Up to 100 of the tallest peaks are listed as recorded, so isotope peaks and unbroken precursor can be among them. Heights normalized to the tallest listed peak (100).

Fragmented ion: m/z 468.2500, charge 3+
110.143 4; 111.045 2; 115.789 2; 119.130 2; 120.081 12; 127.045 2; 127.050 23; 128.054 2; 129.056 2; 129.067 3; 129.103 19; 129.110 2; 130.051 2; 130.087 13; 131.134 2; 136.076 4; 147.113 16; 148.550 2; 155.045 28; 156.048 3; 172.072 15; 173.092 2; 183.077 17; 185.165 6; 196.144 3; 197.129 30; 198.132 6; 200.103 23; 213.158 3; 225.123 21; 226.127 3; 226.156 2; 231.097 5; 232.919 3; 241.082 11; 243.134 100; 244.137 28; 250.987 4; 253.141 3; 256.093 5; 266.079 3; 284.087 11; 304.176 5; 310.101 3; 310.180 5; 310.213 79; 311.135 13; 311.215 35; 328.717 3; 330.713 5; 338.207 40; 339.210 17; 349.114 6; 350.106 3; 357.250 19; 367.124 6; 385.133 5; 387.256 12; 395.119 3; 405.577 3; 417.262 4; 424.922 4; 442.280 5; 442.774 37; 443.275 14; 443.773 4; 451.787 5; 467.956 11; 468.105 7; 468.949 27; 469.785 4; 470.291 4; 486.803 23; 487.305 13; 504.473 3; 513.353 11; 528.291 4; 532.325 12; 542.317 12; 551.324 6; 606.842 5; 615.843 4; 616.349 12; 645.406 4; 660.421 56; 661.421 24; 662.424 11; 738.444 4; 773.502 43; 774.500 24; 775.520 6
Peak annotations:
mz,ion
147.113,y1 +K
357.250,y3 +PL
513.353,y4 +R
660.421,y5 +F
330.713,y5^2
773.502,y6 +I
387.256,y6^2
486.803,y8^2 +AQ
551.324,y9^2 +E
615.843,y10^2 +E
129.103,y1-H2O
130.087,y1-NH3
442.774,y7-NH3^2
542.317,y9-H2O^2
606.842,y10-H2O^2
155.045,b2-H2O
284.087,b3-H2O
417.262,IFR internal
120.081,Imm-F
156.048,b2-H2O+i
443.275,y7-NH3^2+i
443.773,y7-NH3^2+2i
487.305,y8^2+i
661.421,y5+i
662.424,y5+2i
774.500,y6+i
Candidates:
1. GN(deam)EEAQIFRPLK, 55%
2. GNEEAQIFRPLK at M+1, 45%
The extra dalton could be deamidation or an isotope peak.
From protein: 116 kDa U5 small nuclear ribonucleoprotein component (EFTUD2, Q15029)
Position in protein: 570-581
Taxon: Homo sapiens

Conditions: Source species: Homo sapiens. The sample was digested using trypsin. Acquired with HCD fragmentation.